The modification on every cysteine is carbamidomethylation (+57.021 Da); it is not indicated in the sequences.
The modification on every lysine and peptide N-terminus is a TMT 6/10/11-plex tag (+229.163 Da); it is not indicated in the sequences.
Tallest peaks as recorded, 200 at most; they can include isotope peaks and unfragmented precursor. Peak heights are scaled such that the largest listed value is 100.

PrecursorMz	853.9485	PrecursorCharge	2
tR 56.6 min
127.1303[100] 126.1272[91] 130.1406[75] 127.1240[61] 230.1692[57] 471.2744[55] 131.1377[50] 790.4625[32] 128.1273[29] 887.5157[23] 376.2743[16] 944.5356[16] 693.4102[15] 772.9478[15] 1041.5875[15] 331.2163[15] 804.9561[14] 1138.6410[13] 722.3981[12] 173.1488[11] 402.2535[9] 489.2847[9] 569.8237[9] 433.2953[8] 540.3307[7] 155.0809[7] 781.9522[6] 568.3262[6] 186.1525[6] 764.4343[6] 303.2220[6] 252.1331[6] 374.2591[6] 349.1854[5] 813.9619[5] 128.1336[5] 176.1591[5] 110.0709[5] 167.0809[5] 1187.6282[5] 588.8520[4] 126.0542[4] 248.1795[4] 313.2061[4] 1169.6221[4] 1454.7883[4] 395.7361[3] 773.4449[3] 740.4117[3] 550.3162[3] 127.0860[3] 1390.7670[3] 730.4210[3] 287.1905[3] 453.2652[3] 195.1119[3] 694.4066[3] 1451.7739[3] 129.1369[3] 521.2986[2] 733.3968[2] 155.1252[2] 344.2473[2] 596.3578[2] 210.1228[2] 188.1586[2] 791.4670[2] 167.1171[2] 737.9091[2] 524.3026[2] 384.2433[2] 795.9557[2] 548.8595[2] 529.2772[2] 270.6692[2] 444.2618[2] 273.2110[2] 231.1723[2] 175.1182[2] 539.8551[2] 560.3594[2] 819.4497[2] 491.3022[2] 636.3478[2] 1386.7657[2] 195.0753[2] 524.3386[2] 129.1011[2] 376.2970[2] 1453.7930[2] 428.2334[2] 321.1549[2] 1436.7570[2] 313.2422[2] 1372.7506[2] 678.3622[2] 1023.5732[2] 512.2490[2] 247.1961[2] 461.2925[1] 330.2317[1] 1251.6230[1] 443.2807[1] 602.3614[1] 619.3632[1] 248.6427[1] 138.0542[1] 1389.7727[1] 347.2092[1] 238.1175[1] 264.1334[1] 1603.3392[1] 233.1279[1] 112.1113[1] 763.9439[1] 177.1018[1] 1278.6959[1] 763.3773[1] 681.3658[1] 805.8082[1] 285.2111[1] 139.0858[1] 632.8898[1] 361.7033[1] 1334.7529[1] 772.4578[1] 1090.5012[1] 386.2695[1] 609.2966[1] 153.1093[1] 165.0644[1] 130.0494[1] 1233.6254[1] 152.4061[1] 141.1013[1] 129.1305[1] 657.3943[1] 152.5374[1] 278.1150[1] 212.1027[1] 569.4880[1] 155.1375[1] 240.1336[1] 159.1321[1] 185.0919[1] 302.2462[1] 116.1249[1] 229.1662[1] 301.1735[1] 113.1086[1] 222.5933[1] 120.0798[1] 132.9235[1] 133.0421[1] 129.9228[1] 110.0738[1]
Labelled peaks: 376.2743 [y1]; 433.2953 [y2]; 596.3578 [y3]; 693.4102 [y4]; 790.4625 [y5]; 887.5157 [y6]; 444.2618 [y6 2+]; 944.5356 [y7]; 1041.5875 [y8]; 521.2986 [y8 2+]; 1138.6410 [y9]; 569.8237 [y9 2+]; 331.2163 [b1]; 402.2535 [b2]; 1278.6959 [y11-H3PO4]; 384.2433 [b2-H2O]; 471.2744 [b3-H3PO4]; 568.3262 [b4-H3PO4]; 722.3981 [b6-H3PO4]; 819.4497 [b7-H3PO4]; 303.2220 [a1]; 374.2591 [a2]; 804.9561 [prec-H3PO4 2+]; 127.0860 [int. PG-CO]; 155.0809 [int. PG]; 167.1171 [int. PP-CO]; 195.1119 [int. PP]; 252.1331 [int. PPG]; 349.1854 [int. PPGP]; 512.2490 [int. PPPYG]; 609.2966 [int. PGPPPY]; 230.1692 [tag ion]; 126.1272 [reporter ion]; 127.1240 [reporter ion]; 127.1303 [reporter ion]; 128.1273 [reporter ion]; 128.1336 [reporter ion]; 129.1305 [reporter ion]; 129.1369 [reporter ion]; 130.1406 [reporter ion]; 131.1377 [reporter ion]; 231.1723 [tag ion M+1]; 791.4670 [y5 M+1]
Match: TAS(ph)PPGPPPYGK, probability 99%
Molecular formula: C70[13C]8H122N15[15N]2O23P | Explained intensity: 75% | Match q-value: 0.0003 | Protein: Atrophin-1 (ATN1, P54259) | Location: 630-641 | Protein's organism: Homo sapiens

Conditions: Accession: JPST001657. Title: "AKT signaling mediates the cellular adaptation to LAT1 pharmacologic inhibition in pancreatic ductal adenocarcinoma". Species: Homo sapiens. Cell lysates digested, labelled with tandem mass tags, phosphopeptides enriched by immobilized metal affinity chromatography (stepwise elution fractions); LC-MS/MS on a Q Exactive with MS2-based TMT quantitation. Digestion was done with trypsin. The instrument in this experiment was Q Exactive.